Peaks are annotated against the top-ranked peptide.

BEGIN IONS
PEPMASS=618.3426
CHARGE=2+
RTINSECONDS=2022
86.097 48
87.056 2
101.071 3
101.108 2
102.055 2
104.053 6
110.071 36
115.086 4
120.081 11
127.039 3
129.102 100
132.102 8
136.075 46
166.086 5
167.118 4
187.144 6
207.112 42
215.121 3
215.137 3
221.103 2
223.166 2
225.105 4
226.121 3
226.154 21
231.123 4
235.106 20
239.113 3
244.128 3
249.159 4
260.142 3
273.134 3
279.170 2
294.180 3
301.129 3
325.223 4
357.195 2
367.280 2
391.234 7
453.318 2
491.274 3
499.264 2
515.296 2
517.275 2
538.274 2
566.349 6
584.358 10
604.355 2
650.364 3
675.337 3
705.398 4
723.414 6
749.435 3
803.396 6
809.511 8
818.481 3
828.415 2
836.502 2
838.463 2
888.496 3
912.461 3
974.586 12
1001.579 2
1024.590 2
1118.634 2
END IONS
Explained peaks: y1 at 166.086, y2 at 279.170, y4 at 517.275, y7 at 888.496, y8 at 1001.579, b2 at 235.106, y4-H2O at 499.264, b7-H2O at 838.463, a2 at 207.112, internal-TI-CO at 187.144, internal-TI at 215.137, internal-HT-H2O at 221.103, internal-HT at 239.113, internal-DK at 244.128, L/I immonium at 86.097, K immonium at 101.108, H immonium at 110.071, F immonium at 120.081, Y immonium at 136.075
Suggested sequence: AYLDKKHTIF (95%)
Mods: none | Monoisotopic mass: 1234.6710 Da | Mass error: -0.3 ppm | Intensity explained: 46% | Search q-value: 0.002 | Residues whose order the peaks leave open: A1-Y2, D4-K6, H7-T8

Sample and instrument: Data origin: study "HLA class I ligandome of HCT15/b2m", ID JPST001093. Sample species: Homo sapiens. Undigested sample; no protease applied. Acquisition was done on Q Exactive.